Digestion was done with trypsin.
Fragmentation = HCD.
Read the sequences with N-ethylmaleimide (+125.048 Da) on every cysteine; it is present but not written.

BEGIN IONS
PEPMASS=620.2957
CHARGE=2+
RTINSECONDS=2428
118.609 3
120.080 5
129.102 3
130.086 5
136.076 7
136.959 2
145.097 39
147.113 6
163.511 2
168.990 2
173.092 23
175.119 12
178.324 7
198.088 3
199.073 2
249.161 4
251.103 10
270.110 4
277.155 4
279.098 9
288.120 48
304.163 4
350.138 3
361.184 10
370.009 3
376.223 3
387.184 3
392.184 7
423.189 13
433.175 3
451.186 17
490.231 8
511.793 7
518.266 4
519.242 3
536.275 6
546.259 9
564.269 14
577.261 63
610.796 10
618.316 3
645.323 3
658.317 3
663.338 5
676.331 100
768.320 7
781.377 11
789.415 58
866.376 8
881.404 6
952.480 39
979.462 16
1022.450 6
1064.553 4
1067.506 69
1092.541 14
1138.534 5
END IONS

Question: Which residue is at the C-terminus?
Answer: R (arginine).

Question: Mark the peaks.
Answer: 175.119 [y(1) +R], 361.184 [y(3) +AD], 490.231 [y(4) +E], 577.261 [y(5) +S], 676.331 [y(6) +V], 789.415 [y(7) +L], 952.480 [y(8) +Y], 1067.506 [y(9) +D], 1138.534 [y(10) +A], 173.092 [b(2) +TA], 288.120 [b(3) +D], 451.186 [b(4) +Y], 564.269 [b(5) +L], 663.338 [b(6) +V], 658.317 [y(6)-H2O], 270.110 [b(3)-H2O], 433.175 [b(4)-H2O], 546.259 [b(5)-H2O], 645.323 [b(6)-H2O], 145.097 [a(2)], 423.189 [a(4)], 536.275 [a(5)], 249.161 [YL-CO internal], 251.103 [DY-CO internal], 277.155 [YL internal], 279.098 [DY internal], 350.138 [ADY internal], 376.223 [YLV internal], 392.184 [DYL internal], 136.076 [immonium Y]

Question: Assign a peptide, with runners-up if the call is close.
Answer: TADYLVSEADR
Confidence: almost certain

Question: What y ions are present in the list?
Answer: y1, y3, y4, y5, y6, y7, y8, y9 and y10.

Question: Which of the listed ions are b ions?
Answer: b2, b3, b4, b5 and b6.

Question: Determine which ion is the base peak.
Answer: You are looking at y(6) at m/z 676.331, which corresponds to the last 6 residues (VSEADR), charge 1+.